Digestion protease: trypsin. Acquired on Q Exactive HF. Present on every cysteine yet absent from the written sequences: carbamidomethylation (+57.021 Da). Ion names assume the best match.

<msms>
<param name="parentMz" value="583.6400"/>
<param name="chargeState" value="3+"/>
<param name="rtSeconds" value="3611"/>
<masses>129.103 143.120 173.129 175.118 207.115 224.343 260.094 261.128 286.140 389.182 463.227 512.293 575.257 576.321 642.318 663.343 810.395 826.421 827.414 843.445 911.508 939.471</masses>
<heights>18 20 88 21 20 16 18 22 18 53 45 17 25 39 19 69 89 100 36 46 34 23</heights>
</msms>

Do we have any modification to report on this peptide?
None to report.

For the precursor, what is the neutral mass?
It comes to 1747.898 Da, via (m/z − 1.00728) × 3.

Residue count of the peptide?
Number of residues: 15.

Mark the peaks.
175.118	y1
463.227	y4
576.321	y5
663.343	y6
810.395	y7
207.115	b3^2+
512.293	b4
826.421	b7

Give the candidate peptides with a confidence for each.
1. RQQVEQGIFSISSNR [99%]

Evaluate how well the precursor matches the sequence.
m/z calculated: 583.6395. Resulting error: +0.9 ppm.

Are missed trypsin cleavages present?
Yes, 1; the enzyme did not cut after R1.

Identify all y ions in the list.
y1, y4, y5, y6 and y7.

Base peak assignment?
The ion observed at m/z 826.421 is b7. It represents the first 7 residues (RQQVEQG), charge 1+.